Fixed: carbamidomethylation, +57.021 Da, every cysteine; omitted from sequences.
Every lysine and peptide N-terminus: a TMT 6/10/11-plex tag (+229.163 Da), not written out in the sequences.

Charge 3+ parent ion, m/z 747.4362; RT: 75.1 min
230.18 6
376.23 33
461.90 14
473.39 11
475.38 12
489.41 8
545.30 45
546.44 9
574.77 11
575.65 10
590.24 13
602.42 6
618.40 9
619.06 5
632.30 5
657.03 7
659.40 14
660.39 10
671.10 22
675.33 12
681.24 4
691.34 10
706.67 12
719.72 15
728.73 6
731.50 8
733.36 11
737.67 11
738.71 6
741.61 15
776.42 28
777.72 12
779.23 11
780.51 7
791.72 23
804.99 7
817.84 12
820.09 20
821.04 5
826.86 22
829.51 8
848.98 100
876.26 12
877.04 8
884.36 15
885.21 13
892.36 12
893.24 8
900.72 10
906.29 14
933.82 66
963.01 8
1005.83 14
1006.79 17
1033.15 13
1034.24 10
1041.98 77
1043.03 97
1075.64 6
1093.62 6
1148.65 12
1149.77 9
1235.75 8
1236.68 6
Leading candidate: SLDSFLLSPEAAVGLLK with a sodium ion in place of a proton (+21.982 Da); the site is not settled [strong, 90%]
Precursor neutral mass: 2239.287 Da
Peak annotations:
- y14++, 848.98
- b3, 545.30
- y1, 376.23
- b13++, 791.72
- b10++, 671.10
- b14++, 820.09
- y4, 659.40
- y15++, 906.29
- y9, 1148.65
- y11++, 675.33
- b11++, 706.67
- b6, 892.36
- y9++, 574.77
- y7, 900.72
- b3 isotope, 546.44
- y10++, 618.40
- y9 isotope, 1149.77
- y12++, 731.50
- y6, 829.51
- y16++, 963.01
- y10, 1235.75
- y2, 489.41
- b6 isotope, 893.24
- y13++, 804.99
- y10 isotope, 1236.68
- y3, 602.42
- b4, 632.30

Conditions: In terms of species, the sample is from Homo sapiens. Experimental condition: material: cell line lysate. Enzyme used for proteolysis: trypsin. Fragmentation by CID; spectra measured on Orbitrap Fusion. MS2 resolution: low (0.5 m/z tolerance).